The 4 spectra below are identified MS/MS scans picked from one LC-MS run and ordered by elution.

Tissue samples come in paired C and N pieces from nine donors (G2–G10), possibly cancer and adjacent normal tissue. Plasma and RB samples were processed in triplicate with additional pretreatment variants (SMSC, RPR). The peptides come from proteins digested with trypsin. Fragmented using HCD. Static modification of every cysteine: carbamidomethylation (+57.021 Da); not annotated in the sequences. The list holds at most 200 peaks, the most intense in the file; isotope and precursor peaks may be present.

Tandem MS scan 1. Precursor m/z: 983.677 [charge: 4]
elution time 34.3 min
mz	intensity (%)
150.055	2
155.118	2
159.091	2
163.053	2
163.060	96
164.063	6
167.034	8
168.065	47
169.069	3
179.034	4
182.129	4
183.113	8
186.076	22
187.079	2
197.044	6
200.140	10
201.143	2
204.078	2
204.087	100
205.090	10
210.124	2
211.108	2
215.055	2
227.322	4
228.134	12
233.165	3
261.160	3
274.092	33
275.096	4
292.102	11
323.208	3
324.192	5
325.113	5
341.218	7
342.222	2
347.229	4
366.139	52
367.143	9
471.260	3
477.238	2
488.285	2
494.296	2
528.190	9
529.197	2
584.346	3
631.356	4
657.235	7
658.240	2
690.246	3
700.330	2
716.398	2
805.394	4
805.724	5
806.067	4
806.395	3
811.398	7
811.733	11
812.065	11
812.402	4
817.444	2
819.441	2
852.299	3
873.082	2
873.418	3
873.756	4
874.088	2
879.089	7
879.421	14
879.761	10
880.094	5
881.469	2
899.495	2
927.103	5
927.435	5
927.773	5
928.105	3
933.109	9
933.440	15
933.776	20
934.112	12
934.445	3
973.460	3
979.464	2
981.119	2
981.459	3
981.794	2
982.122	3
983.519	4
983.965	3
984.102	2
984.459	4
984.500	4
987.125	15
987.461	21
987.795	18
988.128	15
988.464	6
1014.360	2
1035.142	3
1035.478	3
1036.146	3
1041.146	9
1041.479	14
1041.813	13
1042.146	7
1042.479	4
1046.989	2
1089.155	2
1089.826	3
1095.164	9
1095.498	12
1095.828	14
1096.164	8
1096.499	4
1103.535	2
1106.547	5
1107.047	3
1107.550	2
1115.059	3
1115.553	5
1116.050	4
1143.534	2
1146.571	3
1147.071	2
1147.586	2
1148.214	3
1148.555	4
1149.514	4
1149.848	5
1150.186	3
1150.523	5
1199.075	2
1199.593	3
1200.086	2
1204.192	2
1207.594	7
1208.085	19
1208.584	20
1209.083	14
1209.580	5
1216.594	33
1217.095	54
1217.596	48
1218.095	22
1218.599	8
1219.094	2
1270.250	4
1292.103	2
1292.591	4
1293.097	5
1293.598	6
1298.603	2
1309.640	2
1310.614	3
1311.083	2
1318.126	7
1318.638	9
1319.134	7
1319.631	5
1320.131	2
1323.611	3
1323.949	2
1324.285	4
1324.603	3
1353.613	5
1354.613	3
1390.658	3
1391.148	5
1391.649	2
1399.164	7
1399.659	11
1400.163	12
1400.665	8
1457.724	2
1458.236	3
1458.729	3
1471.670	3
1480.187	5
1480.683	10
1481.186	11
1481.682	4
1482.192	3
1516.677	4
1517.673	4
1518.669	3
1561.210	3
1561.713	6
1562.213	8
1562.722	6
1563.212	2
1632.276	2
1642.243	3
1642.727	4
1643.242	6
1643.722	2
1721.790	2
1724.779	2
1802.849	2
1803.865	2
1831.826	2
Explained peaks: 347.229 -> y3 +TVK | 494.296 -> y4 +F | 631.356 -> y5 +H | 819.441 -> y7 +ST | 979.464 -> y8 +C | 228.134 -> b2 +QV | 341.218 -> b3 +L | 488.285 -> b4 +F | 716.398 -> b6 +LD | 817.444 -> b7 +T | 1724.779 -> y15-NH3 | 210.124 -> b2-H2O | 211.108 -> b2-NH3 | 323.208 -> b3-H2O | 324.192 -> b3-NH3 | 471.260 -> b4-NH3 | 584.346 -> b5-NH3 | 899.495 -> b8-NH3 | 1480.683 -> b13-NH3 | 200.140 -> a2 | 168.065 -> HexNAc-2H2O | 186.076 -> HexNAc-H2O | 204.087 -> HexNAc | 366.139 -> HexHexNAc | 528.190 -> Hex2HexNAc | 811.398 -> Y1+++ | 879.089 -> Y2+++ | 933.109 -> Y3+++ | 987.125 -> Y4+++ | 1041.146 -> Y5+++ | 1115.059 -> Y0++ | 1216.594 -> Y1++ | 1318.126 -> Y2++ | 1399.164 -> Y3++ | 1480.187 -> Y4++ | 1561.210 -> Y5++ | 233.165 -> internal LF-CO | 261.160 -> internal LF | 169.069 -> HexNAc-2H2O isotope | 187.079 -> HexNAc-H2O isotope | 201.143 -> a2 isotope | 205.090 -> HexNAc isotope | 342.222 -> b3 isotope | 367.143 -> HexHexNAc isotope | 529.197 -> Hex2HexNAc isotope | 811.733 -> Y1+++ isotope | 812.065 -> Y1+++ 2nd isotope | 812.402 -> Y1+++ 3rd isotope | 879.421 -> Y2+++ isotope | 879.761 -> Y2+++ 2nd isotope | 880.094 -> Y2+++ 3rd isotope | 933.440 -> Y3+++ isotope | 933.776 -> Y3+++ 2nd isotope | 934.112 -> Y3+++ 3rd isotope | 987.461 -> Y4+++ isotope | 987.795 -> Y4+++ 2nd isotope | 988.128 -> Y4+++ 3rd isotope | 1041.479 -> Y5+++ isotope | 1041.813 -> Y5+++ 2nd isotope | 1042.146 -> Y5+++ 3rd isotope | 1115.553 -> Y0++ isotope | 1116.050 -> Y0++ 2nd isotope | 1217.095 -> Y1++ isotope | 1217.596 -> Y1++ 2nd isotope | 1218.095 -> Y1++ 3rd isotope | 1318.638 -> Y2++ isotope | 1319.134 -> Y2++ 2nd isotope | 1319.631 -> Y2++ 3rd isotope | 1399.659 -> Y3++ isotope | 1400.163 -> Y3++ 2nd isotope | 1400.665 -> Y3++ 3rd isotope | 1481.682 -> b13-NH3 isotope | 1561.713 -> Y5++ isotope | 1562.213 -> Y5++ 2nd isotope | 1562.722 -> Y5++ 3rd isotope
Matches:
* QVLFLDTVYGNCSTHFTVK with an N-glycan of about 1703 Da, composition not settled | 90%

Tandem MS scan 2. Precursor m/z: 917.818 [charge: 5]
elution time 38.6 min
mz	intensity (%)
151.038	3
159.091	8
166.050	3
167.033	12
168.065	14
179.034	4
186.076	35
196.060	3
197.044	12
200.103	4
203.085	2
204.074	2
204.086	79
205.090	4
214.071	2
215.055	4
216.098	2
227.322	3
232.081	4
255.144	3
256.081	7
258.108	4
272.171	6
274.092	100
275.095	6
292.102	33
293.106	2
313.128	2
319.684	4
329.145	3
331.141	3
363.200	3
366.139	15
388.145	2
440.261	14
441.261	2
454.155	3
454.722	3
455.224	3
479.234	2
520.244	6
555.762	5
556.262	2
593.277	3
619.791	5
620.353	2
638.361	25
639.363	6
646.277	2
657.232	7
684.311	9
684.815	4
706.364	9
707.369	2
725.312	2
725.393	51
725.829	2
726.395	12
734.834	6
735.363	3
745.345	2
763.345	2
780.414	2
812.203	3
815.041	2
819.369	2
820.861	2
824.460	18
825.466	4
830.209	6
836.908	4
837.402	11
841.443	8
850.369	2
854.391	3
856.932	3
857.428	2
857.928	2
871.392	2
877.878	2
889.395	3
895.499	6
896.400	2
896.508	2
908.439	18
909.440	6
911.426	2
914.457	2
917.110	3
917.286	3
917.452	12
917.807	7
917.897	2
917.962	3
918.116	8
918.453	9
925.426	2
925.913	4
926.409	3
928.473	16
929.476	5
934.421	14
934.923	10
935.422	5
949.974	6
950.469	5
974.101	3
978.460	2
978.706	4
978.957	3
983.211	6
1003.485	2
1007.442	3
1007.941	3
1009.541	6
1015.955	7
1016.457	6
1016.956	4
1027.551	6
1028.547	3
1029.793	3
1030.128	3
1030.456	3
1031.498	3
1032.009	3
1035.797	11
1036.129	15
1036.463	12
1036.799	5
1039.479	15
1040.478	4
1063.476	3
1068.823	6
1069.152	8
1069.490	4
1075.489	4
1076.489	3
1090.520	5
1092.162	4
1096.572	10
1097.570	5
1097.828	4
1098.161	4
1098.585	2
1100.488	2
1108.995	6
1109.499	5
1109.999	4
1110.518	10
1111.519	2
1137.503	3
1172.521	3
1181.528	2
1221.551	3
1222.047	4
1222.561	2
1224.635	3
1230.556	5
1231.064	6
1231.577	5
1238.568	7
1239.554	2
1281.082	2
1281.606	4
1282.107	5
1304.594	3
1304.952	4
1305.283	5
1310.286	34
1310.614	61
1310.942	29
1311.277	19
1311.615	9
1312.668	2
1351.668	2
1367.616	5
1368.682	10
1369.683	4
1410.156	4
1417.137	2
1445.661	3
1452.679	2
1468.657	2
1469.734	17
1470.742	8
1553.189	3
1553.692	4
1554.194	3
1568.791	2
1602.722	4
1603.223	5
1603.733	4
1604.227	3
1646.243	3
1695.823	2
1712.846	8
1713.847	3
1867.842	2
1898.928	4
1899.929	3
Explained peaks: 272.171 -> y2 +PR | 440.261 -> y4 +PA | 638.361 -> y6 +PT | 319.684 -> y6++ | 725.393 -> y7 +S | 363.200 -> y7++ | 824.460 -> y8 +V | 895.499 -> y9 +A | 1009.541 -> y10 +N | 1096.572 -> y11 +S | 1224.635 -> y12 +Q | 1368.682 -> y14 +GS | 1469.734 -> y15 +T | 735.363 -> y15++ | 1712.846 -> y18 +GSV | 856.932 -> y18++ | 1898.928 -> y19 +W | 949.974 -> y19++ | 1031.498 -> y20++ +Y | 1281.606 -> y25++ | 1410.156 -> y27++ +QE | 593.277 -> b6 | 706.364 -> b7 +L | 837.402 -> b8 +M | 908.439 -> b9 +A | 454.722 -> b9++ | 1039.479 -> b10 +M | 520.244 -> b10++ | 1110.518 -> b11 +A | 555.762 -> b11++ | 1238.568 -> b12 +Q | 619.791 -> b12++ | 1367.616 -> b13 +E | 684.311 -> b13++ | 734.834 -> b14++ +T | 934.421 -> b18++ | 1015.955 -> b19++ +Y | 1108.995 -> b20++ +W | 1137.503 -> b21++ +G | 1230.556 -> b23++ +SV | 1281.082 -> b24++ +T | 1553.189 -> b30++ | 1602.722 -> b31++ +V | 1646.243 -> b32++ +S | 255.144 -> y2-NH3 | 1221.551 -> b12-NH3 | 925.913 -> b18-NH3++ | 1007.442 -> b19-NH3++ | 168.065 -> HexNAc-2H2O | 186.076 -> HexNAc-H2O | 204.086 -> HexNAc | 274.092 -> NeuAc-H2O | 292.102 -> NeuAc | 366.139 -> HexHexNAc | 657.232 -> HexHexNAcNeuAc | 1310.286 -> Y0+++ | 200.103 -> internal AQ | 203.085 -> internal MA | 216.098 -> internal SQ | 258.108 -> internal QE | 329.145 -> internal AQE | 331.141 -> internal MAQ | 388.145 -> internal TGDN | 479.234 -> internal HNNL | 159.091 -> W immonium | 205.090 -> HexNAc isotope | 275.095 -> NeuAc-H2O isotope | 293.106 -> NeuAc isotope | 441.261 -> y4 isotope | 455.224 -> b9++ isotope | 556.262 -> b11++ isotope | 639.363 -> y6 isotope | 684.815 -> b13++ isotope | 707.369 -> b7 isotope | 726.395 -> y7 isotope | 825.466 -> y8 isotope | 857.428 -> y18++ isotope | 857.928 -> y18++ 2nd isotope | 896.508 -> y9 isotope | 909.440 -> b9 isotope | 926.409 -> b18-NH3++ isotope | 934.923 -> b18++ isotope | 935.422 -> b18++ 2nd isotope | 950.469 -> y19++ isotope | 1007.941 -> b19-NH3++ isotope | 1016.457 -> b19++ isotope | 1016.956 -> b19++ 2nd isotope | 1032.009 -> y20++ isotope | 1040.478 -> b10 isotope | 1097.570 -> y11 isotope | 1109.499 -> b20++ isotope | 1109.999 -> b20++ 2nd isotope | 1111.519 -> b11 isotope | 1222.561 -> b12-NH3 isotope | 1231.064 -> b23++ isotope | 1282.107 -> y25++ isotope | 1310.614 -> Y0+++ isotope | 1310.942 -> Y0+++ 2nd isotope | 1311.277 -> Y0+++ 3rd isotope | 1369.683 -> y14 isotope | 1470.742 -> y15 isotope | 1553.692 -> b30++ isotope | 1554.194 -> b30++ 2nd isotope | 1603.223 -> b31++ isotope | 1603.733 -> b31++ 2nd isotope | 1604.227 -> b31++ 3rd isotope | 1713.847 -> y18 isotope | 1899.929 -> y19 isotope
Matches:
* GVAHNNLMAMAQETGDNLYWGSVTGSQSNAVSPTPAPR + O-linked sugar of composition HexNAc1Hex1NeuAc1 (+656.228 Da) (site open) | 90%

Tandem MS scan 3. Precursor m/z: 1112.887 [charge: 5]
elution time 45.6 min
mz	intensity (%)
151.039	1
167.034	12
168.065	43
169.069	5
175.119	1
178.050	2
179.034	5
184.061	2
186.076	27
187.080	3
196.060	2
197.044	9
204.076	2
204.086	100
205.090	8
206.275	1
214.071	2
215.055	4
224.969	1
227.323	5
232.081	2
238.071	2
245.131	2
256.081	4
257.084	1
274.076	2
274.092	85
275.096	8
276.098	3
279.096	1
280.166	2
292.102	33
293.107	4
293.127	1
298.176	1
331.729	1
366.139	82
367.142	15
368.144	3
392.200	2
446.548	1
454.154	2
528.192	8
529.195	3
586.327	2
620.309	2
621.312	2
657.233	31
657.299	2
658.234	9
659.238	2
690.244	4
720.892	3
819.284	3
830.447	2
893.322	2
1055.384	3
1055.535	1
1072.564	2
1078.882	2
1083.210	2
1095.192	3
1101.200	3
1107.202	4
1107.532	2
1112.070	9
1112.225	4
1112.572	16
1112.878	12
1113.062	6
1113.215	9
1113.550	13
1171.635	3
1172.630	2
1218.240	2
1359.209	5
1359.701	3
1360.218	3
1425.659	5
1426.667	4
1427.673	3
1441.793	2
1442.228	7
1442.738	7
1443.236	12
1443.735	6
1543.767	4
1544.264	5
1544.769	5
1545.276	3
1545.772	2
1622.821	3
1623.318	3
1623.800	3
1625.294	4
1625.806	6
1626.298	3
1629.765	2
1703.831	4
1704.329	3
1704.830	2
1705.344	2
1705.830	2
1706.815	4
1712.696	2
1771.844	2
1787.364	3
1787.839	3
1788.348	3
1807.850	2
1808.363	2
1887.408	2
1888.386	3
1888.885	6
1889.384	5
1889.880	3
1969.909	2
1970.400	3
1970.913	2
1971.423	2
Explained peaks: 245.131 -> b2 +ML | 392.200 -> b3 +F | 620.309 -> b5 +VE | 830.447 -> b7 +PI | 1072.564 -> b9 +LE | 1171.635 -> b10 +V | 168.065 -> HexNAc-2H2O | 186.076 -> HexNAc-H2O | 204.086 -> HexNAc | 366.139 -> HexHexNAc | 528.192 -> Hex2HexNAc | 1442.228 -> Y1++ | 1543.767 -> Y2++ | 1112.878 -> prec^5 | 280.166 -> internal SLP-H2O | 298.176 -> internal SLP | 169.069 -> HexNAc-2H2O isotope | 187.080 -> HexNAc-H2O isotope | 205.090 -> HexNAc isotope | 367.142 -> HexHexNAc isotope | 368.144 -> HexHexNAc 2nd isotope | 529.195 -> Hex2HexNAc isotope | 1172.630 -> b10 isotope | 1442.738 -> Y1++ isotope | 1443.236 -> Y1++ 2nd isotope | 1443.735 -> Y1++ 3rd isotope | 1544.264 -> Y2++ isotope | 1544.769 -> Y2++ 2nd isotope | 1545.276 -> Y2++ 3rd isotope
Matches:
* MLFVEPILEVSSLPTTNSTTNSATK, glycosylated (about 2880 Da of glycan, composition uncertain) | 90%

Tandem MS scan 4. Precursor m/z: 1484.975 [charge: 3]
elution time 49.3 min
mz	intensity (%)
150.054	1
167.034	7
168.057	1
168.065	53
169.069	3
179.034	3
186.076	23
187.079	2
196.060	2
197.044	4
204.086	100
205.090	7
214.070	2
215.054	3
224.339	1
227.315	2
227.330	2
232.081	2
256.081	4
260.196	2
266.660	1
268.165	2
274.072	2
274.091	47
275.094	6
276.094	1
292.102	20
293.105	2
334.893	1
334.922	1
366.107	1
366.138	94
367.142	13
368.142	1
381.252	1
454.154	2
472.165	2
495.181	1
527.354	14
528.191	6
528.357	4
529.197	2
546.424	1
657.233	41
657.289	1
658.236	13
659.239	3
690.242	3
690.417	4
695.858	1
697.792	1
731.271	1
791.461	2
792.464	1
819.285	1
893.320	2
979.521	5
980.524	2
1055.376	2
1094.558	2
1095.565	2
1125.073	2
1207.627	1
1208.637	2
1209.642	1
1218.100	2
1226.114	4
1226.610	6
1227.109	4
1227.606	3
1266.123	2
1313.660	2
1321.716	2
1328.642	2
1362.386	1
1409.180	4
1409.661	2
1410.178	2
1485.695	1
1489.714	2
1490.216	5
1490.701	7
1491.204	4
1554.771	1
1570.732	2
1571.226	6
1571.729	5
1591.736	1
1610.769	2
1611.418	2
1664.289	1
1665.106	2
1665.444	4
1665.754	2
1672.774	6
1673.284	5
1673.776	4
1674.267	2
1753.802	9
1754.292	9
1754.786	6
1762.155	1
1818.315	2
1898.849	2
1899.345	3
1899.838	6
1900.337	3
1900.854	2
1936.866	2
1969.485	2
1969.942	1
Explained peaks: 260.196 -> y2 +IK | 527.354 -> y5 +PGI | 690.417 -> y6 +Y | 791.461 -> y7 +T | 979.521 -> y9 +GM | 1094.558 -> y10 +D | 1207.627 -> y11 +I | 1554.771 -> y14 +SM(ox)I | 168.065 -> HexNAc-2H2O | 186.076 -> HexNAc-H2O | 204.086 -> HexNAc | 274.091 -> NeuAc-H2O | 292.102 -> NeuAc | 366.138 -> HexHexNAc | 528.191 -> Hex2HexNAc | 657.233 -> HexHexNAcNeuAc | 1226.114 -> Y1++ | 1489.714 -> Y4++ | 1570.732 -> Y5++ | 268.165 -> internal PGI | 169.069 -> HexNAc-2H2O isotope | 187.079 -> HexNAc-H2O isotope | 205.090 -> HexNAc isotope | 275.094 -> NeuAc-H2O isotope | 293.105 -> NeuAc isotope | 367.142 -> HexHexNAc isotope | 368.142 -> HexHexNAc 2nd isotope | 528.357 -> y5 isotope | 529.197 -> Hex2HexNAc isotope | 658.236 -> HexHexNAcNeuAc isotope | 659.239 -> HexHexNAcNeuAc 2nd isotope | 792.464 -> y7 isotope | 980.524 -> y9 isotope | 1095.565 -> y10 isotope | 1226.610 -> Y1++ isotope | 1227.109 -> Y1++ 2nd isotope | 1227.606 -> Y1++ 3rd isotope | 1490.216 -> Y4++ isotope | 1571.226 -> Y5++ isotope | 1571.729 -> Y5++ 2nd isotope
Matches:
* AFITN(HexNAc4Hex5NeuAc2)FSM(ox)IIDGMTYPGIIK | 90%